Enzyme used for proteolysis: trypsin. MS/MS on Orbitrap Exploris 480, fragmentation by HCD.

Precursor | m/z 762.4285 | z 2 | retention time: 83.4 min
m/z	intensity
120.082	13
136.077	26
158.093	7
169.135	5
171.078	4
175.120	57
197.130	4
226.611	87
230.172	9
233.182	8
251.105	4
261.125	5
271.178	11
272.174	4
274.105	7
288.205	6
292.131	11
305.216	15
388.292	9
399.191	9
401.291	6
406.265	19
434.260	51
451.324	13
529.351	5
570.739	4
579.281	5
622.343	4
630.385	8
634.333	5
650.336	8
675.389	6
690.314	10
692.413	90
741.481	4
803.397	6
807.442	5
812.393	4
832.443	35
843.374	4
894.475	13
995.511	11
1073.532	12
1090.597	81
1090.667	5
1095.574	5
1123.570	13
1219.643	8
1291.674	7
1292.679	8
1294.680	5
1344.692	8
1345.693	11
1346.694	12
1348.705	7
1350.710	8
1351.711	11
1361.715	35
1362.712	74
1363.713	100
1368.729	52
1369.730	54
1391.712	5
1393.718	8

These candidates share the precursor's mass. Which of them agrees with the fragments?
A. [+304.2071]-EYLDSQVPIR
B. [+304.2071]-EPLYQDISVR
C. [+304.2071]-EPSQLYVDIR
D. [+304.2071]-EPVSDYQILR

Candidate D, [+304.2071]-EPVSDYQILR. The b and y ion matches total 4 for A, 4 for B, 4 for C and 13 for D.

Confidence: 99%
Fragment assignments: Y immonium (136.08) | y1-NH3+ (158.09) | y1+ (175.12) | y2-NH3+ (271.18) | y2+ (288.21) | tag ion (305.22) | internal PVSD (399.19) | y3+ (401.29) | a1+ (406.27) | b1+ (434.26) | y4+ (529.35) | b3+ (630.39) | y5-NH3+ (675.39) | internal PVSDYQ (690.31) | y5+ (692.41) | y6+ (807.44) | b5+ (832.44) | y7+ (894.48) | b6+ (995.51) | y9+ (1090.60) | a7+ (1095.57) | b7+ (1123.57)